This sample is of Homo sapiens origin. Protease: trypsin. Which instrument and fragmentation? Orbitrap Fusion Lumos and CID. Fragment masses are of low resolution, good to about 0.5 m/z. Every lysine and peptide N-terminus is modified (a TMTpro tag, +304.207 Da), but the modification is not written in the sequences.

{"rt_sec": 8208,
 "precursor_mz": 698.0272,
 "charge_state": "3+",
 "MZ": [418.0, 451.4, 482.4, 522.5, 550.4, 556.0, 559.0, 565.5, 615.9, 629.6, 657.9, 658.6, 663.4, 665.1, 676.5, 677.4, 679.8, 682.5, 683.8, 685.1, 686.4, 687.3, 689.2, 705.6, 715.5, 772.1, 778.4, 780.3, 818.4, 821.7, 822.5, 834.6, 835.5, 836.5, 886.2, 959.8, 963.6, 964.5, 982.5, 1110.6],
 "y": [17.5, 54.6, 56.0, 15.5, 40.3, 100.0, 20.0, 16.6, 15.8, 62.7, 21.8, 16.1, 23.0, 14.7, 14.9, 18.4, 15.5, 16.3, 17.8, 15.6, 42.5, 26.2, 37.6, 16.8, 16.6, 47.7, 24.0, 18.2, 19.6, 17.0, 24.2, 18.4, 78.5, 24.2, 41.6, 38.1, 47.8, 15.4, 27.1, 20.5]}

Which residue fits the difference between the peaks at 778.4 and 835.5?
With a residue mass of 57.0, glycine (G) matches the gap of 57.1.

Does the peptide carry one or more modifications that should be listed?
No.

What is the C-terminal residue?
R = arginine.

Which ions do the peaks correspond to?
550.4 is y4, 663.4 is y5 +L, 778.4 is y6 +D, 835.5 is y7 +G, 982.5 is y8 +F, 565.5 is y9^2 +F, 705.6 is b4, 834.6 is b5 +E, 963.6 is b6 +E, 1110.6 is b7 +F, 556.0 is b7^2, 629.6 is b8^2 +F, 657.9 is b9^2 +G, 715.5 is b10^2 +D, 772.1 is b11^2 +L, 886.2 is b13^2 +NN, 959.8 is b14^2 +F, 818.4 is y7-NH3, 418.0 is b5^2 or y7^2, 836.5 is y7 M+1, 964.5 is b6 M+1

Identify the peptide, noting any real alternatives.
TVSIEEFFGDLNNFR
Posterior probability: 0.99

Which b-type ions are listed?
b4, b5, b6, b7, b8, b9, b10, b11, b13 and b14.

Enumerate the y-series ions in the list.
y4, y5, y6, y7, y8 and y9.